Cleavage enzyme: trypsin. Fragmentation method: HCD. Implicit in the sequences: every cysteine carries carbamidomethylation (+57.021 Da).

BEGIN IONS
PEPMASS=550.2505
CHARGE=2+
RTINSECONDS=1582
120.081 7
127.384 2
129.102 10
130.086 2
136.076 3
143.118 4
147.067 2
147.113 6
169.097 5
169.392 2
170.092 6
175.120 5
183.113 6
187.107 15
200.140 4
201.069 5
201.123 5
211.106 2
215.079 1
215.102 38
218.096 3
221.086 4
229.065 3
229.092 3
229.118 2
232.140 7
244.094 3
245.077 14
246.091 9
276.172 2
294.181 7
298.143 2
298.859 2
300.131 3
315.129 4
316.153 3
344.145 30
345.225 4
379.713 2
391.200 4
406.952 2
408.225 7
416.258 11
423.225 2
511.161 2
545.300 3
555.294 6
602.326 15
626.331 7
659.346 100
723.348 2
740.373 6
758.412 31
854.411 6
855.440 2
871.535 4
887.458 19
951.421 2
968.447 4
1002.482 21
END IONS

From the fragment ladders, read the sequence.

The precursor sits at m/z 550.2505 with charge 2+, so the neutral mass is 1098.486 Da.

The y-ion series, read from the C-terminus, with a start of 19.018 (water plus a proton):
y1 147.113: +128.095 = K
y2 294.181: +147.068 = F
y3 408.225: +114.044 = N
y4 555.294: +147.069 = F
y5 626.331: +71.037 = A
y6 740.373: +114.042 = N
y7 854.411: +114.038 = N
What remains between the final y ion and the whole peptide (MH+)? 245.08 = a gap (could be M + N, in either order)

These steps get as far as [245.08 Da]NNAFNFK, leaving the gaps open.

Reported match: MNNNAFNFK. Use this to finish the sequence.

MN weighs 245.083, for the gap of 245.08.
Its calculated mass is 1098.492 Da, and the precursor gives 1098.486.

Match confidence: 99%
Fragment assignments: 120.081 is imm. F | 129.102 is y1-H2O+ | 130.086 is y1-NH3+ | 147.113 is y1+ | 218.096 is a2+ | 229.065 is b2-NH3+ | 246.091 is b2+ | 276.172 is y2-H2O+ | 294.181 is y2+ | 391.200 is y3-NH3+ | 408.225 is y3+ | 555.294 is y4+ | 626.331 is y5+ | 723.348 is y6-NH3+ | 740.373 is y6+ | 854.411 is y7+